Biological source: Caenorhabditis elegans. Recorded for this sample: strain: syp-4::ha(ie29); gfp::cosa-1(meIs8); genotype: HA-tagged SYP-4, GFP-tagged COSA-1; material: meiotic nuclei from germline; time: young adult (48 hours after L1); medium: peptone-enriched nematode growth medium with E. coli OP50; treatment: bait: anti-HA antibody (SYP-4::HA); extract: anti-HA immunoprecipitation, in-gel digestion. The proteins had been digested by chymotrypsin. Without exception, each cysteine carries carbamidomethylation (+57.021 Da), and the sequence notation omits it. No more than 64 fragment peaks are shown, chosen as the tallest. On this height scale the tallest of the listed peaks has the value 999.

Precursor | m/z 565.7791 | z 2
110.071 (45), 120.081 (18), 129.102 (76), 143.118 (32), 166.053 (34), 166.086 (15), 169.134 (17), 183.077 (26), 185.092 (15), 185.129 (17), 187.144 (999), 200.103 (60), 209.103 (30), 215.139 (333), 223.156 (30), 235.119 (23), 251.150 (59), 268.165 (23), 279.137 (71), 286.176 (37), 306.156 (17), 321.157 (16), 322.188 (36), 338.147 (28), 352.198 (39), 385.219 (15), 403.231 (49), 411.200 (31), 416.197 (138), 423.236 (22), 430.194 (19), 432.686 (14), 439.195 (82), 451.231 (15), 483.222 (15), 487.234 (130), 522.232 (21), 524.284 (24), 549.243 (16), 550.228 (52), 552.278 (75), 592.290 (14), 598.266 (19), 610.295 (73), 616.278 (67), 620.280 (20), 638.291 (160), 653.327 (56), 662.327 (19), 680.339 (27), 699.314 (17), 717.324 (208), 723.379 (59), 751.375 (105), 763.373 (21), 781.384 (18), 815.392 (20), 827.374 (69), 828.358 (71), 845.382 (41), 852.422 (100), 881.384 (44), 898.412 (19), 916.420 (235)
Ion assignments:
| m/z | ion |
|---|---|
| 166.05 | y1 +M[Oxidation] |
| 279.14 | y2 +I |
| 416.20 | y3 +H |
| 487.23 | y4 +A |
| 616.28 | y5 +E |
| 717.32 | y6 +T |
| 845.38 | y7 +Q |
| 916.42 | y8 +A |
| 215.14 | b2 +TL |
| 286.18 | b3 +A |
| 852.42 | b8 |
| 352.20 | y3-CH4SO |
| 423.24 | y4-CH4SO |
| 552.28 | y5-CH4SO |
| 598.27 | y5-H2O |
| 653.33 | y6-CH4SO |
| 699.31 | y6-H2O |
| 781.38 | y7-CH4SO |
| 827.37 | y7-H2O |
| 828.36 | y7-NH3 |
| 898.41 | y8-H2O |
| 268.17 | b3-H2O |
| 187.14 | a2 |
| 185.13 | internal LA |
| 200.10 | internal AQ |
| 209.10 | internal AH |
| 223.16 | internal HI-CO |
| 251.15 | internal HI |
| 322.19 | internal AHI |
| 338.15 | internal EAH |
| 430.19 | internal AQTE |
| 439.20 | internal TEAH |
| 451.23 | internal EAHI |
| 110.07 | Imm-H |
Best match: TLAQTEAHIM[Oxidation] - 99%
Mods: oxidation on M10 | Formula: C47H79N13O17S | Calculated mass: 1129.5438 Da | Protein: Matrin-type domain-containing protein (prp-9, Q22469) | Precursor neutral mass: 1129.544 Da | Cleavage: one end was not made by the enzyme